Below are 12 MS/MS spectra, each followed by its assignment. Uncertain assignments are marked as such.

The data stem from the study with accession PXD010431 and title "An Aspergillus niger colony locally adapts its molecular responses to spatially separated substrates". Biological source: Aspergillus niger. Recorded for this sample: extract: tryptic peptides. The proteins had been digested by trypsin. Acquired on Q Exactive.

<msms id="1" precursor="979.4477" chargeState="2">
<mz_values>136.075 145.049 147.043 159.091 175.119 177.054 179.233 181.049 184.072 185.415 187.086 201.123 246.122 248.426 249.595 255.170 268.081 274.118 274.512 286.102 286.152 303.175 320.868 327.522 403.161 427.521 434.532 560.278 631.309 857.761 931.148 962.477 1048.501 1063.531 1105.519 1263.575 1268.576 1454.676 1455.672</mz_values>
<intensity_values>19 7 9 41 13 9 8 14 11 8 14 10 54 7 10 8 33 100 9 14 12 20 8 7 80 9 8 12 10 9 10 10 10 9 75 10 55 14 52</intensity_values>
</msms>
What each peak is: y(1)+ at 175.12 | y(2)+ at 303.18 | y(5)+ at 560.28 | y(6)+ at 631.31 | y(10)+ at 1048.50 | y(11)+ at 1105.52 | y(12)+ at 1268.58 | y(13)+ at 1454.68 | b(2)+ at 274.12 | b(3)+ at 403.16 | y(2)-NH3+ at 286.15 | a(2)+ at 246.12 | imm Y at 136.08 | imm W at 159.09 | y(13)+ M+1 at 1455.67
Peptide call: SWEVWYGSTTQAGAEQR picked at isotope +2
Probability correct: 0.99

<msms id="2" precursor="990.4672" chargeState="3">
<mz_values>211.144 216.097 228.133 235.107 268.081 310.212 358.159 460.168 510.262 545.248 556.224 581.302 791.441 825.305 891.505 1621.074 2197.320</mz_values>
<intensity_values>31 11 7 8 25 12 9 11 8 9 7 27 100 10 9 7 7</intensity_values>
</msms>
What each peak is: y(4)+ at 510.26 | y(5)+ at 581.30 | y(7)+ at 791.44 | b(2)+ at 216.10 | b(4)+ at 460.17 | b(5)-NH3+ at 556.22 | int. LP at 211.14 | int. AY at 235.11 | int. PLV at 310.21 | int. DEL at 358.16
Peptide call: TNDELPLVISN(+0.98)SYGDDEDTVPIAYATR
Probability correct: 0.35
Close rivals: TNDELPLVISNSYGDDEDTVPIAYATR picked at isotope +1 (0.20)
Either deamidation, or the instrument picked a heavier isotope.

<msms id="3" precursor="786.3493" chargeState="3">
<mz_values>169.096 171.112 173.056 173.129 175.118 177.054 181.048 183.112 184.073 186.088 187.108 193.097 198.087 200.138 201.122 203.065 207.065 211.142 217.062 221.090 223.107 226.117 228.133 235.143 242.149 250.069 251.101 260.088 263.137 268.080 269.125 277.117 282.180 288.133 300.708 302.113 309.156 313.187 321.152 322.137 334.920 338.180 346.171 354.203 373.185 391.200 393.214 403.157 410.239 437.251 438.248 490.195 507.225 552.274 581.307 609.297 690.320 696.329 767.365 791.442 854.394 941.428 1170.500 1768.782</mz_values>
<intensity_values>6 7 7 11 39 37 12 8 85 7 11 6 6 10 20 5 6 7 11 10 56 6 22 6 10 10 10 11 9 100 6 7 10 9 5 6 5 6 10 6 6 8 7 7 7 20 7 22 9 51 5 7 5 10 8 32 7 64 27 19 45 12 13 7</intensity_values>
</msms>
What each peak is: y(1)+ at 175.12 | y(2)+ at 338.18 | y(3)+ at 437.25 | y(4)+ at 552.27 | y(5)+ at 609.30 | y(6)+ at 696.33 | y(7)+ at 767.37 | y(8)+ at 854.39 | y(9)+ at 941.43 | y(12)+ at 1170.50 | b(2)+ at 201.12 | y(2)-NH3+ at 321.15 | b(2)-H2O+ at 183.11 | b(6)-H2O+ at 690.32 | a(2)+ at 173.13 | int. DGS at 260.09 | int. GYT at 322.14 | int. TWD at 403.16
Peptide call: LSGYTWDISYGDGSSASGDVYR picked at isotope +1
Probability correct: 0.99

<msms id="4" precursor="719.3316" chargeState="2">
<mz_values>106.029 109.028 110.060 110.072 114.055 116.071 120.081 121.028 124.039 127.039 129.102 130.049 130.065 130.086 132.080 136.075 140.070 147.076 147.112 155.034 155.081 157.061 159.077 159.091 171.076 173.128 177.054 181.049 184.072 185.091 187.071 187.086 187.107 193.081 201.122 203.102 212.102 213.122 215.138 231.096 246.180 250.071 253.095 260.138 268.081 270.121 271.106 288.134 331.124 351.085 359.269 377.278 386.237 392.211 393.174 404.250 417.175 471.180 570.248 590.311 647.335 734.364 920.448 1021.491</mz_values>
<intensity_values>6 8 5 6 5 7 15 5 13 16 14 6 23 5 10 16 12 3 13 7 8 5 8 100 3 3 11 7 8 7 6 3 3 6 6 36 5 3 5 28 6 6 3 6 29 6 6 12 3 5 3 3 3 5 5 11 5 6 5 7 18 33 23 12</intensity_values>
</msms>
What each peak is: y(1)+ at 147.11 | y(2)+ at 246.18 | y(4)+ at 404.25 | y(6)+ at 590.31 | y(7)+ at 647.34 | y(8)+ at 734.36 | y(9)+ at 920.45 | y(10)+ at 1021.49 | b(2)+ at 231.10 | b(3)+ at 417.18 | y(1)-H2O+ at 129.10 | y(1)-NH3+ at 130.09 | y(4)-H2O+ at 386.24 | a(2)+ at 203.10 | int. GT at 159.08 | int. TV-CO at 173.13 | int. GE at 187.07 | int. TV at 201.12 | int. WT-CO at 260.14 | int. WT-H2O at 270.12 | int. WT at 288.13 | int. SGGE at 331.12 | imm W at 159.09
Peptide call: TEWTWSGGEGTVK
Probability correct: 0.99

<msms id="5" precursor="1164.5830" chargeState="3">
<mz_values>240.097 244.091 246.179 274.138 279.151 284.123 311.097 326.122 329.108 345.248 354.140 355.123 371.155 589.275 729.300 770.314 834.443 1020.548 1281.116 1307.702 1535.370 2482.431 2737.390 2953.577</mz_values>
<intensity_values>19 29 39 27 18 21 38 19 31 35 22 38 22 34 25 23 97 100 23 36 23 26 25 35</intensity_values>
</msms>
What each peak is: y(2)+ at 246.18 | y(3)+ at 345.25 | y(8)+ at 834.44 | y(10)+ at 1020.55 | y(13)+ at 1307.70 | b(8)+ at 729.30 | b(4)-H2O+ at 329.11 | int. NE at 244.09 | int. SSV at 274.14 | int. GPE at 284.12
Peptide call: DGSSVGPEDATIIDIEQNEVLTSVSVSSSEVVVK picked at isotope +2
Probability correct: 0.55
Close rivals: DGSSVGPEDATIIDIEQN(+0.98)EVLTSVSVSSSEVVVK picked at isotope +1 (0.05)
Either deamidation, or the instrument picked a heavier isotope.

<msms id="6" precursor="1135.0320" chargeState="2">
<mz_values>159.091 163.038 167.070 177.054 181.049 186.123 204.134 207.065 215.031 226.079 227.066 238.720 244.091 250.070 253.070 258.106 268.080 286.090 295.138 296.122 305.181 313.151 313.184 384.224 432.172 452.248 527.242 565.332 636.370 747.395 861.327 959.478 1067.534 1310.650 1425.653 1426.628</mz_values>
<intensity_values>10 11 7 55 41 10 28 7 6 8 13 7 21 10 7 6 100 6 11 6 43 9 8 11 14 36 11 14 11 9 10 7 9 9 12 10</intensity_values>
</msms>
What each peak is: y(2)+ at 204.13 | y(3)+ at 305.18 | y(4)+ at 452.25 | y(5)+ at 565.33 | y(6)+ at 636.37 | y(10)+ at 1067.53 | y(13)+ at 1425.65 | b(4)+ at 432.17 | y(2)-H2O+ at 186.12 | y(7)-NH3+ at 747.40 | int. PTN-H2O at 295.14 | int. PTN at 313.15 | int. QAL at 313.18 | int. PTNVN(+0.98) at 527.24 | imm W at 159.09
Peptide call: TSQDPTNVN(+0.98)GWSSEQALFTGK picked at isotope +1
Probability correct: 0.85

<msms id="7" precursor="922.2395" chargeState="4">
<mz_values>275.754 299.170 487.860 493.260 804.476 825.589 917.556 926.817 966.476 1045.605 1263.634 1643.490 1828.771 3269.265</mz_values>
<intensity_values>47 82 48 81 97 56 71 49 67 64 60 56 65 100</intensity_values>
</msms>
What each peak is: y(5)+ at 493.26 | y(8)+ at 804.48 | y(9)+ at 917.56 | y(11)+ at 1045.61 | b(3)+ at 299.17 | b(9)+ at 966.48 | b(12)-H2O+ at 1263.63
Peptide call: NLAPRPTDTVESIAM(+15.99)AAVSASLELNAGAIVVLTTSGK picked at isotope +2
Probability correct: 0.30
Close rivals: NLAPRPTDTVESIAM(+15.99)AAVSASLELN(+0.98)AGAIVVLTTSGK picked at isotope +1 (0.25)
Either deamidation, or the instrument picked a heavier isotope.

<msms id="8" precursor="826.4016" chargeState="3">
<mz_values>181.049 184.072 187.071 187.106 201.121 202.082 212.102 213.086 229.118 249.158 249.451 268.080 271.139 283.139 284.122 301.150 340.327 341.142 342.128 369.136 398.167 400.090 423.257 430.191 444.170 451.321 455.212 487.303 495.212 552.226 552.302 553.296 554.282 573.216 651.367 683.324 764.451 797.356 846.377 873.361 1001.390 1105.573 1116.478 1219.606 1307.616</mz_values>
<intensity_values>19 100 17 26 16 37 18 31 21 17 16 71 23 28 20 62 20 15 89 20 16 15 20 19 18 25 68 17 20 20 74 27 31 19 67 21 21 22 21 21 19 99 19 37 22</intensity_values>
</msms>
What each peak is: y(3)+ at 423.26 | y(4)+ at 552.30 | y(5)+ at 651.37 | y(6)+ at 764.45 | y(9)+ at 1105.57 | y(9)++ at 553.30 | y(10)+ at 1219.61 | b(2)+ at 202.08 | b(3)+ at 301.15 | b(4)+ at 430.19 | b(9)+ at 873.36 | b(2)-H2O+ at 184.07 | b(3)-H2O+ at 283.14 | b(3)-NH3+ at 284.12 | int. EG at 187.07 | int. SV at 187.11 | int. VE-CO at 201.12 | int. NP at 212.10 | int. PD at 213.09 | int. VE at 229.12 | int. GVN at 271.14 | int. PDE at 342.13 | int. PDEL at 455.21 | int. PDELV at 554.28 | int. PDELVE at 683.32
Peptide call: NSVEGAEADAGVGVNPDELVEYIK picked at isotope +2
Probability correct: 0.90

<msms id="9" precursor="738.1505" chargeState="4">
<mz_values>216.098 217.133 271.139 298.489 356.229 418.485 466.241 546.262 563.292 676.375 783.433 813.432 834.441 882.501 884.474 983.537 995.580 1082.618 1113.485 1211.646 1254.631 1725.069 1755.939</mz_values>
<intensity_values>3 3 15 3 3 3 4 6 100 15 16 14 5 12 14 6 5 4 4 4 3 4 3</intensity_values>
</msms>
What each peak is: y(4)+ at 466.24 | y(5)+ at 563.29 | y(6)+ at 676.38 | y(7)+ at 813.43 | y(8)+ at 884.47 | y(9)+ at 983.54 | y(11)+ at 1211.65 | y(16)++ at 834.44 | b(3)+ at 271.14 | b(8)+ at 783.43 | b(9)+ at 882.50 | b(10)+ at 995.58 | b(11)+ at 1082.62 | y(5)-NH3+ at 546.26 | int. SQ at 216.10
Peptide call: VGNLGDKVVISQAGDGKVEVVAHIPFSGR picked at isotope +1
Probability correct: 0.75
Close rivals: VGNLGDKVVISQ(+0.98)AGDGKVEVVAHIPFSGR (0.15)
Either deamidation, or the instrument picked a heavier isotope.

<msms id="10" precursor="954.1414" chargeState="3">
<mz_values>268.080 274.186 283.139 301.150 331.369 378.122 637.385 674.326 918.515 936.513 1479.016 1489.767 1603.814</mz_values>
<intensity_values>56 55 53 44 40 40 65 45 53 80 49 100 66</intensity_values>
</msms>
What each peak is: y(2)+ at 274.19 | y(7)+ at 936.51 | y(12)+ at 1489.77 | y(13)+ at 1603.81 | b(3)+ at 301.15 | y(7)-H2O+ at 918.52 | b(3)-H2O+ at 283.14
Peptide call: NSVEGAEADAGVGVNPDELVEYIKEVR picked at isotope +1
Probability correct: 0.60

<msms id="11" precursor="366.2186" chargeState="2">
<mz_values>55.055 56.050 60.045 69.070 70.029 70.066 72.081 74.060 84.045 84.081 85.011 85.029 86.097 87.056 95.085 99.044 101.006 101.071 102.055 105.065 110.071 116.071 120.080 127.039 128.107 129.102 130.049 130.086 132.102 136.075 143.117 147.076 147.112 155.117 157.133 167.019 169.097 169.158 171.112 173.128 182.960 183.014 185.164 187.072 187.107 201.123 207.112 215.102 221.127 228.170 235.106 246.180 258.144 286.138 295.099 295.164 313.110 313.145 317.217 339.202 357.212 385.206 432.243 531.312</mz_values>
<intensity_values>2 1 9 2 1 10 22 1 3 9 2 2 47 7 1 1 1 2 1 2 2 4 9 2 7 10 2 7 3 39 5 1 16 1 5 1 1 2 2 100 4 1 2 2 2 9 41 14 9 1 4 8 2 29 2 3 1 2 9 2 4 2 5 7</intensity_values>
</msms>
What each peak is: y(1)+ at 147.11 | y(2)+ at 246.18 | y(3)+ at 317.22 | y(4)+ at 432.24 | y(5)+ at 531.31 | b(2)+ at 201.12 | y(1)-H2O+ at 129.10 | y(1)-NH3+ at 130.09 | y(2)-H2O+ at 228.17 | a(1)+ at 60.05 | a(2)+ at 173.13 | precursor-H2O++ at 357.21 | int. AV-CO at 143.12 | int. AV at 171.11 | int. DA at 187.07 | int. VD-CO at 187.11 | int. VD at 215.10 | int. VDA at 286.14 | int. VDAV at 385.21 | imm V at 72.08 | imm K-NH3 at 84.08 | imm L/I at 86.10
Peptide call: SIVDAVK
Probability correct: 0.80

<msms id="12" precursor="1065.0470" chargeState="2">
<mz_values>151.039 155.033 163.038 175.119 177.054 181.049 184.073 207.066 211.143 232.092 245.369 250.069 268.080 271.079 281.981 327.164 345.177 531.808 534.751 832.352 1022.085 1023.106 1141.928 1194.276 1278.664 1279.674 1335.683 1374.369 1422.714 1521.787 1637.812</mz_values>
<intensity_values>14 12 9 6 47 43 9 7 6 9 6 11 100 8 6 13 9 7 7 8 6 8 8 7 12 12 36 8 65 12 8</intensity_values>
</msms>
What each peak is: y(1)+ at 175.12 | y(12)+ at 1278.66 | y(13)+ at 1335.68 | y(14)+ at 1422.71 | y(15)+ at 1521.79 | int. SGS at 232.09 | int. SGSL at 345.18 | y(12)+ M+1 at 1279.67
Peptide call: YVSGSLVSGPSFTSGEVVSLR picked at isotope +1
Probability correct: 0.90